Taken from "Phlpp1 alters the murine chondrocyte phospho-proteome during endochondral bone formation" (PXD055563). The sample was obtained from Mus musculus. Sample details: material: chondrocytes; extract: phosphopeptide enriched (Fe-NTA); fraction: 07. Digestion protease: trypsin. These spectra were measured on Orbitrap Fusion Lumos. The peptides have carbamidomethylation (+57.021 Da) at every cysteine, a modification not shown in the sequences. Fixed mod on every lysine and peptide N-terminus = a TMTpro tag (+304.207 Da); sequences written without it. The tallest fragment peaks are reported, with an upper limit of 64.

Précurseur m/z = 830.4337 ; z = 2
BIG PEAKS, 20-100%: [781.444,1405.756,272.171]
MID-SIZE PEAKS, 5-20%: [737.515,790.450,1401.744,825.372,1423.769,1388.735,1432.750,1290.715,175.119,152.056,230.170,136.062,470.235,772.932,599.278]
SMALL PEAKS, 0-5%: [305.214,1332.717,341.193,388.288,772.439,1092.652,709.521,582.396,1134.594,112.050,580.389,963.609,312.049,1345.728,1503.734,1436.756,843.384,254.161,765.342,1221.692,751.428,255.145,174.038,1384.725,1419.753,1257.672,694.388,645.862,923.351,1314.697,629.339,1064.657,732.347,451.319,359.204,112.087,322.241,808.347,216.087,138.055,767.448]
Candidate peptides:
1) KPEEES[+79.9663]PR: very high
Modifications: phosphorylation on S6; Formula: C56[13C]14H117N14[15N]4O25P; Calculated mass: 1658.8526 Da; Share of listed intensity explained: 48%; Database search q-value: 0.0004; Protein match: Nuclear autoantigenic sperm protein (Nasp, Q99MD9); Position in protein: 707-714; Protein's organism: Mus musculus; Measured neutral mass: 1658.853 Da; Order taken from the database: P2-E3
Marked peaks:
175.119,y1
272.171,y2
923.351,y7
737.515,b1
963.609,b3
1092.652,b4
1221.692,b5
254.161,y2-H2O
255.145,y2-NH3
341.193,y3-H3PO4
470.235,y4-H3PO4
599.278,y5-H3PO4
825.372,y7-H3PO4
1290.715,b6-H3PO4
645.862,b6-H3PO4 2+
694.388,b7-H3PO4 2+
709.521,a1
1064.657,a4
781.444,precursor-H3PO4 2+
112.087,immonium R-NH3
305.214,intact tag